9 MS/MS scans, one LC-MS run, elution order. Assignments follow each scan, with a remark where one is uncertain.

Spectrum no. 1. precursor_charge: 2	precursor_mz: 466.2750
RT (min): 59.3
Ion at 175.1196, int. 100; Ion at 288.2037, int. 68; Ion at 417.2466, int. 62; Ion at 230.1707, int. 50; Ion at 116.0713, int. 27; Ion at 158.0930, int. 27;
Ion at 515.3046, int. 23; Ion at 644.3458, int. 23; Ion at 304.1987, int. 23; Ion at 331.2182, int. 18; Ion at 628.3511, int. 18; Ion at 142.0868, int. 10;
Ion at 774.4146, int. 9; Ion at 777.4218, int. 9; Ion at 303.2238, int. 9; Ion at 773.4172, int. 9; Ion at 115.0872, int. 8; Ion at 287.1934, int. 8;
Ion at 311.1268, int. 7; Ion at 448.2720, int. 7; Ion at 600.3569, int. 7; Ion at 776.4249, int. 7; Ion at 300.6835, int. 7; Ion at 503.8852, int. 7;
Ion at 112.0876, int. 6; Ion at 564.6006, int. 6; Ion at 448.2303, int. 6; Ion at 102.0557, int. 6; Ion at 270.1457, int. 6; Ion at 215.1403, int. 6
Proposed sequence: unknown

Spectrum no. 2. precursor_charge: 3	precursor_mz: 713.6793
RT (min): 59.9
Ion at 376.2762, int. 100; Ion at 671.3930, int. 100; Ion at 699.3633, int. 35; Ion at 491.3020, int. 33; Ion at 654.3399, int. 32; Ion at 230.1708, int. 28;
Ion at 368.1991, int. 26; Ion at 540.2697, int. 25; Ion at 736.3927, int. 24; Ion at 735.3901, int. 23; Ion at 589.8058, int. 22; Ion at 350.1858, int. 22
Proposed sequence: unassigned

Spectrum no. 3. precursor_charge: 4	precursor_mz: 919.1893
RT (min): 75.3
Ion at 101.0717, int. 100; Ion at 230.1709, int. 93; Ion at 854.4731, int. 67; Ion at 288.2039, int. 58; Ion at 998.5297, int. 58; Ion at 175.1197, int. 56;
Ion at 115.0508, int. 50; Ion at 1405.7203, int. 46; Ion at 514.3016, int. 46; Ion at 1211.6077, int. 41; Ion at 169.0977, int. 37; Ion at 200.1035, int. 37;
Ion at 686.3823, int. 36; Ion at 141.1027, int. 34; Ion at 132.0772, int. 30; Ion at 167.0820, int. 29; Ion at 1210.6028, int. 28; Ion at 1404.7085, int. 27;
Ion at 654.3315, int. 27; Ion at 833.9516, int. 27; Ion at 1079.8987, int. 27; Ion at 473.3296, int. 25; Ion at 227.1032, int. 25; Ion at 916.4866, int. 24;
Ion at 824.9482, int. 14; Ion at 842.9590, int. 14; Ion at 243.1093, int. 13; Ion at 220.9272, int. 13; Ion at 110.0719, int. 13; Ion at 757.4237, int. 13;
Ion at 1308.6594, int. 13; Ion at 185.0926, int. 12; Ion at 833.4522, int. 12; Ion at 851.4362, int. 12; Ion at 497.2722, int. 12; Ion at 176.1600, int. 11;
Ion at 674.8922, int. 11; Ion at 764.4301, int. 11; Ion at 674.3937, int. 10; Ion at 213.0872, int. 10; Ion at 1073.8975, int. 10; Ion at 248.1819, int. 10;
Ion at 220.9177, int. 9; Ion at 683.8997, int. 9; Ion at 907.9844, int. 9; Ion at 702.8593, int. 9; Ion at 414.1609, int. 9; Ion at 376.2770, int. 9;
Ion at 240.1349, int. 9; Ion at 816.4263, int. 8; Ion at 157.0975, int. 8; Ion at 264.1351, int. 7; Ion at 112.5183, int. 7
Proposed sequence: not identified

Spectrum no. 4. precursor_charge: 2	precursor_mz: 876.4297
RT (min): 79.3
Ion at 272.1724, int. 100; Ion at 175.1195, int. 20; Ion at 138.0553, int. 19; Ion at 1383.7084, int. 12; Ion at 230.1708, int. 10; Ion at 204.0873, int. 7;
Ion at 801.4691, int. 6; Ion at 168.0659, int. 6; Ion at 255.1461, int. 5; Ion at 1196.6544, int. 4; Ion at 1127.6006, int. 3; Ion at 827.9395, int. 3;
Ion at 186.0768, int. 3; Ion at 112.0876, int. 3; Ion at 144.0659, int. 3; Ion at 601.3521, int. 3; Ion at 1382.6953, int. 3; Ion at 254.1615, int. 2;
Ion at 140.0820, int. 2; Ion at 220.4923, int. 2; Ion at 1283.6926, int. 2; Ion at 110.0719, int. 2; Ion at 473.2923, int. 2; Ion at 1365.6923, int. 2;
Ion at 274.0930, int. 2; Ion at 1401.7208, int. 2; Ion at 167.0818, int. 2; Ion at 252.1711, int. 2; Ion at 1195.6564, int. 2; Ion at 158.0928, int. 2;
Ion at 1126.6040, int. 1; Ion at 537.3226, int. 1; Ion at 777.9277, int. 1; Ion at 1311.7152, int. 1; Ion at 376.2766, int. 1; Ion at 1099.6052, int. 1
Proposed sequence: [TMT6plex]-QS[Phospho]RK[TMT6plex]C[Carbamidomethyl]TT[Phospho]PR
Match confidence: speculative
Not ruled out: [TMT6plex]-QSRK[TMT6plex]C[Carbamidomethyl]T[Phospho]T[Phospho]PR (speculative)
Localization is not certain.
Assignments, taking the likeliest candidate:
imm. R-NH3	112.0876
y1-NH3	158.0928
y1	175.1195
intact tag	230.1708
y2-H2O	254.1615
y2-NH3	255.1461
y2	272.1724
b6-H3PO4^2	601.3521
b7-H3PO4	1382.6953

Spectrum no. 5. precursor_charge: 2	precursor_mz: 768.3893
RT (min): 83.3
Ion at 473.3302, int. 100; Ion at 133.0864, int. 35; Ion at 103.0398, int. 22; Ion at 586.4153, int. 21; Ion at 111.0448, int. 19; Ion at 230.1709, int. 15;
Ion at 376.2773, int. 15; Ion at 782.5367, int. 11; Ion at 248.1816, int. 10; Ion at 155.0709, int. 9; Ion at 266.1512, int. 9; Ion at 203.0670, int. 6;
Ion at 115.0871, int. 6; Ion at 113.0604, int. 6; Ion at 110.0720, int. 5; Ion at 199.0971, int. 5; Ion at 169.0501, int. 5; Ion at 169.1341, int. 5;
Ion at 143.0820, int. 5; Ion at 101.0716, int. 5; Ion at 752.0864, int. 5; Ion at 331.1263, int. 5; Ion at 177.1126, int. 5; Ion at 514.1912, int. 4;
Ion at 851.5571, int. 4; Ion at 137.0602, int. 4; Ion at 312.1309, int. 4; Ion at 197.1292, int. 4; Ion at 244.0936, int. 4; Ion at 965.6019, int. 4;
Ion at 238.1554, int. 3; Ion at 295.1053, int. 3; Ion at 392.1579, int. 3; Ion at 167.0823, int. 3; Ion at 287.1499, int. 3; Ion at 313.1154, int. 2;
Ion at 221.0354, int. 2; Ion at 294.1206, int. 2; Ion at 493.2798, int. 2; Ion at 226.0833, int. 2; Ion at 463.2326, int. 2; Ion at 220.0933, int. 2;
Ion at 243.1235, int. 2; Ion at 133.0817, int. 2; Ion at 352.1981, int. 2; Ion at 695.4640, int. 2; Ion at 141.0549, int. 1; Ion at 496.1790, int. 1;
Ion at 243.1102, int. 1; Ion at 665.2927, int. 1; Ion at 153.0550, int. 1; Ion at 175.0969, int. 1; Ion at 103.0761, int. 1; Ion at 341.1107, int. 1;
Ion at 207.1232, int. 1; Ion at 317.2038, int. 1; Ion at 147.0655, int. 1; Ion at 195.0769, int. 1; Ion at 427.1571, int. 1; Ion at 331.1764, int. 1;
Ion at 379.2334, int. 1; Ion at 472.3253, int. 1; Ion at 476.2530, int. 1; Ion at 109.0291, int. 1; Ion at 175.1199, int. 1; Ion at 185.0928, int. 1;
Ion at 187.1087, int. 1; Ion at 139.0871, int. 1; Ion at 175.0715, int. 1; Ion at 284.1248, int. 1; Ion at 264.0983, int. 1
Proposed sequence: none found

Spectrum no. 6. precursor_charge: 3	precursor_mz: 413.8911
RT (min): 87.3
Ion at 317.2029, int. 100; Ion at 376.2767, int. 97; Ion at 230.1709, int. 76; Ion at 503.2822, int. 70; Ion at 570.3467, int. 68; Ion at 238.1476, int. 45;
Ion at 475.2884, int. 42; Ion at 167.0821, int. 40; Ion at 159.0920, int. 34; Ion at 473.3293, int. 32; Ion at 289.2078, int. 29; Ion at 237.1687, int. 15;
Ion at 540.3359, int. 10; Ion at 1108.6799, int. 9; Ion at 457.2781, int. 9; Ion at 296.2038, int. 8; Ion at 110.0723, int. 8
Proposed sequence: not identified

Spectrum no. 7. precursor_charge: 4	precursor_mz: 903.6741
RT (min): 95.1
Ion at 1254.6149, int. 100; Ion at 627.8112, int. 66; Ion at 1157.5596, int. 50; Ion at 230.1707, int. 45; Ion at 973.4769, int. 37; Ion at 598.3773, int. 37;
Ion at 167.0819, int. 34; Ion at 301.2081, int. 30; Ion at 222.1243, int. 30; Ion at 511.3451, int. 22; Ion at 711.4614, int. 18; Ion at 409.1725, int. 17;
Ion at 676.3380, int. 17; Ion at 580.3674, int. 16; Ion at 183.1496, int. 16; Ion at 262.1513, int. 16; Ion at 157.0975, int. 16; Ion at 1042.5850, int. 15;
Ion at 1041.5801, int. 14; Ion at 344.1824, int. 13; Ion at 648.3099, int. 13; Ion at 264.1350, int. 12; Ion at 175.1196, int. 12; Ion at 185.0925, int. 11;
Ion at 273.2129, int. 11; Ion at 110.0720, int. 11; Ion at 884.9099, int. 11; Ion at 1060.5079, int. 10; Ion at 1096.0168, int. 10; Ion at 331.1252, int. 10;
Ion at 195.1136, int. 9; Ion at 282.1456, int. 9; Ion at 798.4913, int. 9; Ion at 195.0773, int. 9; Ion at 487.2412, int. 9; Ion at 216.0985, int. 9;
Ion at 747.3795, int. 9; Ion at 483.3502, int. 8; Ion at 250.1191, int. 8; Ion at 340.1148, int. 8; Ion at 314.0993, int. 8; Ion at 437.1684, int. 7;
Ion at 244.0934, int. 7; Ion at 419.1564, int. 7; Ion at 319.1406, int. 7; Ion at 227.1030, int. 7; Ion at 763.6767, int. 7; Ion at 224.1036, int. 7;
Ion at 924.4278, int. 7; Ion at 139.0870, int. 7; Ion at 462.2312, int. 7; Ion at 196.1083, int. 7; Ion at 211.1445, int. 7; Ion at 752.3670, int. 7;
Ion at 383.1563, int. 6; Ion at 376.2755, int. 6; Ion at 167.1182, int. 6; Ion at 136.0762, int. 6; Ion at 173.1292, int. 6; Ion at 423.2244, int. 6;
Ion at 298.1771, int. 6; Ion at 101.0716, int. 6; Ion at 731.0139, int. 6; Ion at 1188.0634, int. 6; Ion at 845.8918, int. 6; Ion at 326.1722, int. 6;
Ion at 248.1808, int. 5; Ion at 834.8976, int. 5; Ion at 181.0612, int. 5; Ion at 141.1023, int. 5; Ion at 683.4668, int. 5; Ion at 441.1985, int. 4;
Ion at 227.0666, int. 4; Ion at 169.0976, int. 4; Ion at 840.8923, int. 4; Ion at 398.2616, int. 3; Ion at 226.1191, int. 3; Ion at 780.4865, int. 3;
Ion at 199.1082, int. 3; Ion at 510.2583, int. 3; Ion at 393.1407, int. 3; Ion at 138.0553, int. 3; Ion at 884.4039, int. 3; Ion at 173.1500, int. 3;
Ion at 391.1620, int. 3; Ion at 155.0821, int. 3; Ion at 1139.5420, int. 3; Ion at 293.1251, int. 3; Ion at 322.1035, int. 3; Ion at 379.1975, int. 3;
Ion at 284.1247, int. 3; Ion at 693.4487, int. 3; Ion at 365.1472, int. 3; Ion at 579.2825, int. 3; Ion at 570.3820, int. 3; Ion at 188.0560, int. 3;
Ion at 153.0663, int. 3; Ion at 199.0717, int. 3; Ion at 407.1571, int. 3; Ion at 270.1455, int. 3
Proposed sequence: unidentified

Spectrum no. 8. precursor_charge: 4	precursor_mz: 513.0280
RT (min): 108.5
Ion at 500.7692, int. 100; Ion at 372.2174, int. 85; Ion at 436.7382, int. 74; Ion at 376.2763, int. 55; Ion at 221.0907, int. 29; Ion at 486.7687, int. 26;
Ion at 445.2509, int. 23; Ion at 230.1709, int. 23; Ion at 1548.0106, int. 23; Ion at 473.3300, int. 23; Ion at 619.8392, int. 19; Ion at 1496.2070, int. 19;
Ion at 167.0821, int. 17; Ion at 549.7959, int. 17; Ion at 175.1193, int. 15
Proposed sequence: unassigned

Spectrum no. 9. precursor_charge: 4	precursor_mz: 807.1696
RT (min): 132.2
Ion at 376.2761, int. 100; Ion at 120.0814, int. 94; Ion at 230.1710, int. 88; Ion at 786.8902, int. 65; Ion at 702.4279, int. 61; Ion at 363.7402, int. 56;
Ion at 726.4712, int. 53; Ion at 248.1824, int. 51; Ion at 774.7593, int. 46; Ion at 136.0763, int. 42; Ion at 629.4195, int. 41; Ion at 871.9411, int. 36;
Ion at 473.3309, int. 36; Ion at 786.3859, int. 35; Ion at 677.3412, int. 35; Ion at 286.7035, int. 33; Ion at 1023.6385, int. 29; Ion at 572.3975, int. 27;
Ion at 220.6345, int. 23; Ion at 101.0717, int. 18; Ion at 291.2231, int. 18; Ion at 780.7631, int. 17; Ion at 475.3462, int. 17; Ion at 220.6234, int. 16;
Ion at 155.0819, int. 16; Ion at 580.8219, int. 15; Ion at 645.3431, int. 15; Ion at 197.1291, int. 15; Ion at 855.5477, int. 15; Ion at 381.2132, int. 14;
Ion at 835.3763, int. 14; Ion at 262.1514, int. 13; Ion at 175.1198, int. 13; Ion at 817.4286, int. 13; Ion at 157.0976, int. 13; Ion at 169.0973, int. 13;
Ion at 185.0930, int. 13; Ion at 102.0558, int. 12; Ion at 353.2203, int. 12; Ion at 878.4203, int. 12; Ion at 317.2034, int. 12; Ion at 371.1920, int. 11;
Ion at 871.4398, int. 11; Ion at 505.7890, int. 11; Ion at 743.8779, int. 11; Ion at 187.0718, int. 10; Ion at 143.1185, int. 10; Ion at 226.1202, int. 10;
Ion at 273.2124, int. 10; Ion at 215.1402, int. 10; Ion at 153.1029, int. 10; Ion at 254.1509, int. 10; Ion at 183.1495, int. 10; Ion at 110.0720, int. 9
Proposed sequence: unassigned

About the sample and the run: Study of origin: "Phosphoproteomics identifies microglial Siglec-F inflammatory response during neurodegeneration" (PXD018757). Origin (species): Mus musculus. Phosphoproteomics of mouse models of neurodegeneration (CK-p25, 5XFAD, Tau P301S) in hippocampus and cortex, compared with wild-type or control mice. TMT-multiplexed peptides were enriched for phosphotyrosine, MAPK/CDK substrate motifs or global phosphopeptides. Sample conditions: method: TMT labelled, phosphopeptide enrichment, LC-MS/MS. Proteins were proteolysed with trypsin. Fragmentation was carried out by HCD.